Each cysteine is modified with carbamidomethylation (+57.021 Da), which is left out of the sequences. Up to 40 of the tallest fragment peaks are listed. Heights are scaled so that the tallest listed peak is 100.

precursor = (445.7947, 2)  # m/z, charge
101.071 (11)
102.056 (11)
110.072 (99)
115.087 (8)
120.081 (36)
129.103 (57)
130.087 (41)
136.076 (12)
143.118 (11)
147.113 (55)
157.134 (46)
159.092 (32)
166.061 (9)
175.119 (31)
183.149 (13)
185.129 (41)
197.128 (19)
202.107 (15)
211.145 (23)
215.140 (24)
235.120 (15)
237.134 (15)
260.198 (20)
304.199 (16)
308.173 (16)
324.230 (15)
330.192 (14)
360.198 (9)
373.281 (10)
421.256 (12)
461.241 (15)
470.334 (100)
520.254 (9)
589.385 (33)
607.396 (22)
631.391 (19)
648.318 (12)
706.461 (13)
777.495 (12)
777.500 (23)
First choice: LAVHPLLK, 99%
Modified residues: none
Elemental formula: C43H75N11O9
Error: -0.1 ppm
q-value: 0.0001
From protein: Serum response factor-binding protein 1 (SRFBP1, Q8NEF9)
Organism: Homo sapiens
Order not shown by the fragments: none
Fragment assignments:
101.071 (11) "?"
102.056 (11) "?"
110.072 (99) "immonium H"
115.087 (8) "?"
120.081 (36) "?"
129.103 (57) "y1-18"
130.087 (41) "y1-17"
136.076 (12) "?"
143.118 (11) "?"
147.113 (55) "y1"
157.134 (46) "a2"
159.092 (32) "?"
166.061 (9) "?"
175.119 (31) "?"
183.149 (13) "int(PL-28)"
185.129 (41) "b2"
197.128 (19) "?"
202.107 (15) "?"
211.145 (23) "int(PL)"
215.140 (24) "?"
235.120 (15) "int(HP)"
237.134 (15) "int(VH)"
260.198 (20) "y2"
304.199 (16) "y5^2"
308.173 (16) "int(AVH)"
324.230 (15) "int(PLL)"
330.192 (14) "?"
360.198 (9) "?"
373.281 (10) "y3"
421.256 (12) "b4"
461.241 (15) "?"
470.334 (100) "y4"
520.254 (9) "?"
589.385 (33) "?"
607.396 (22) "y5"
631.391 (19) "b6"
648.318 (12) "?"
706.461 (13) "y6"
777.495 (12) "?"
777.500 (23) "y7"

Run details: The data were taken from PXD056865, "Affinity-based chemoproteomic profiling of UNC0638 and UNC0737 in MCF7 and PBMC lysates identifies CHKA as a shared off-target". The sample analysed here came from Homo sapiens. Affinity-based chemoproteomics was used to find protein targets of the G9a/GLP inhibitor UNC0638 and its inactive control UNC0737. A biotinylated UNC0638 analogue on streptavidin beads enriched binders from MCF7 or PBMC lysates pre-incubated with DMSO, UNC0638 or UNC0737 as competitors. The peptides come from proteins digested with trypsin. Instrument = Q Exactive. Note that fragments of known charge are reported as if singly charged.